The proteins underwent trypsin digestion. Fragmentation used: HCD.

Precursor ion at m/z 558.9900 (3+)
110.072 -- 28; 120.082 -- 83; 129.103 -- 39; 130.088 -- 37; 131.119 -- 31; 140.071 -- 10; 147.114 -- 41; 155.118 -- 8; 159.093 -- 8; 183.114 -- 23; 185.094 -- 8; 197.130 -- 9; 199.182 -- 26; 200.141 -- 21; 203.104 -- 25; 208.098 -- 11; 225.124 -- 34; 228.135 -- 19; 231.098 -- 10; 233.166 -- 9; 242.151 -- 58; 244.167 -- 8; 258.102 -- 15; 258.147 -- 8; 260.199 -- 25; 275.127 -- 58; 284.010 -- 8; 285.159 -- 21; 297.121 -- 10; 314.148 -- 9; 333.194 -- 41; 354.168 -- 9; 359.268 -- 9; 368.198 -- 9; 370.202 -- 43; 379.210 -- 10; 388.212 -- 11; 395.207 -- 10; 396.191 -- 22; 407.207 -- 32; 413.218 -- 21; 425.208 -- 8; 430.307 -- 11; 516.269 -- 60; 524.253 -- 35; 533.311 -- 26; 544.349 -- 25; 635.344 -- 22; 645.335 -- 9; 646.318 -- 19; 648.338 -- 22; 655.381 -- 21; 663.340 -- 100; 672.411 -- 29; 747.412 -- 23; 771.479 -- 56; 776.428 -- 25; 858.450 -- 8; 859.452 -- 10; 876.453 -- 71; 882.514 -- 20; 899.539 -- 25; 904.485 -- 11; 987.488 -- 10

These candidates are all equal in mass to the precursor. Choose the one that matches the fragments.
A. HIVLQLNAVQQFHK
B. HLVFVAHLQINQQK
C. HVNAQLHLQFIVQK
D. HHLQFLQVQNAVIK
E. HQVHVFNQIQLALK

D, which is HHLQFLQVQNAVIK.

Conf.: 99%
Marked peaks:
* 147.11 = y(1)
* 260.20 = y(2)
* 359.27 = y(3)
* 430.31 = y(4)
* 544.35 = y(5)
* 672.41 = y(6)
* 771.48 = y(7)
* 899.54 = y(8)
* 275.13 = b(2)
* 388.21 = b(3)
* 516.27 = b(4)
* 663.34 = b(5)
* 776.43 = b(6)
* 904.49 = b(7)
* 129.10 = y(1)-18
* 130.09 = y(1)-17
* 655.38 = y(6)-17
* 882.51 = y(8)-17
* 370.20 = b(3)-18
* 645.34 = b(5)-18
* 646.32 = b(5)-17
* 635.34 = a(5)
* 200.14 = internal QV-28
* 228.14 = internal QV
* 242.15 = internal LQ
* 285.16 = internal NAV
* 314.15 = internal QNA
* 379.21 = internal HLQ
* 413.22 = internal VQNA
* 110.07 = immonium H
* 120.08 = immonium F